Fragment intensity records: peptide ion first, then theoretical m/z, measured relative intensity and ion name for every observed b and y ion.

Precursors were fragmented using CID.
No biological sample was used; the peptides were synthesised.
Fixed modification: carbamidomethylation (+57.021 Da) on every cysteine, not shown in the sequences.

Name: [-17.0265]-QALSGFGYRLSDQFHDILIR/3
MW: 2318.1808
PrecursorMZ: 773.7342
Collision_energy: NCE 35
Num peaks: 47
257.689 3 y4^2
288.203 6 y2
296.160 11 b3
315.203 2 y5^2
383.193 28 b4
401.287 13 y3
440.214 10 b5
457.266 7 y7^2
482.238 4 b9^2
514.371 51 y4
521.296 14 y8^2
538.780 4 b10^2
578.809 8 y9^2
582.296 6 b11^2
587.282 10 b6
622.325 10 y10^2
629.398 67 y5
639.809 9 b12^2
644.304 8 b7
678.867 8 y11^2
703.839 10 b13^2
756.918 29 y12^2
766.457 42 y6
807.367 4 b8
838.449 25 y13^2
845.902 12 b15^2
866.960 100 y14^2
903.416 46 b16^2
913.525 32 y7
940.494 41 y15^2
959.958 15 b17^2
963.468 16 b9
969.005 84 y16^2
1012.521 52 y17^2
1016.500 34 b18^2
1041.584 15 y8
1069.063 3 y18^2
1073.042 9 b19^2
1076.552 10 b10
1104.582 2 y19^2
1156.611 4 y9
1163.584 11 b11
1243.643 2 y10
1278.611 43 b12
1356.727 2 y11
1406.670 14 b13
1553.738 14 b14

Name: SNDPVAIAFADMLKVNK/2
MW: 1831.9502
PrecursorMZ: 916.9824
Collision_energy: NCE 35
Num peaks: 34
261.156 2 y2
317.109 2 b3
360.224 9 y3
414.162 2 b4
488.319 8 y4
513.230 4 b5
533.292 2 y9^2
584.267 13 b6
601.403 5 y5
625.352 2 y11^2
660.871 7 y12^2
697.352 21 b7
710.405 7 y13^2
732.444 19 y6
758.931 100 y14^2
768.389 15 b8
786.908 14 b15^2
816.445 16 y15^2
843.930 4 b16^2
847.471 11 y7
873.466 5 y16^2
986.494 4 b10
1065.576 38 y9
1101.521 8 b11
1136.613 56 y10
1232.562 7 b12
1249.697 19 y11
1320.734 14 y12
1345.646 9 b13
1419.803 2 y13
1473.741 4 b14
1516.856 4 y14
1572.809 9 b15
1686.852 3 b16

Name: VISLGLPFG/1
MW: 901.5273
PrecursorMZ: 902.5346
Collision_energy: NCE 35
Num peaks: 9
320.160 25 y3
433.245 4 y4
470.297 38 b5
490.266 6 y5
583.381 100 b6
603.350 15 y6
680.434 2 b7
690.382 26 y7
827.503 16 b8

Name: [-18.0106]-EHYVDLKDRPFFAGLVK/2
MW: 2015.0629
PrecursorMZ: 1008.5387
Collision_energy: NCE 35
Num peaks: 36
359.265 1 y3
412.162 43 b3
416.287 6 y4
487.324 5 y5
491.735 1 b8^2
511.230 19 b4
626.257 100 b5
634.392 5 y6
691.846 2 b11^2
695.914 7 y12^2
739.341 19 b6
753.427 5 y13^2
765.380 8 b12^2
781.461 3 y7
800.899 54 b13^2
802.962 7 y14^2
829.410 9 b14^2
867.436 14 b7
878.513 19 y8
884.493 10 y15^2
885.952 51 b15^2
935.486 83 b16^2
982.463 36 b8
1034.615 71 y9
1138.564 20 b9
1149.641 32 y10
1277.736 20 y11
1382.685 8 b11
1390.821 52 y12
1505.848 14 y13
1529.754 7 b12
1600.791 10 b13
1604.916 3 y14
1657.812 4 b14
1770.896 6 b15
1869.965 3 b16

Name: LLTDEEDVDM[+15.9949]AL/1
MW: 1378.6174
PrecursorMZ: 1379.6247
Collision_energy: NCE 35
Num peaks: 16
443.250 2 b4
465.201 2 y4
564.270 3 y5
572.293 9 b5
679.297 6 y6
701.335 14 b6
808.339 5 y7
816.362 21 b7
915.431 55 b8
937.382 6 y8
1030.458 38 b9
1052.409 4 y9
1153.457 13 y10
1177.493 36 b10
1248.530 100 b11
1266.541 2 y11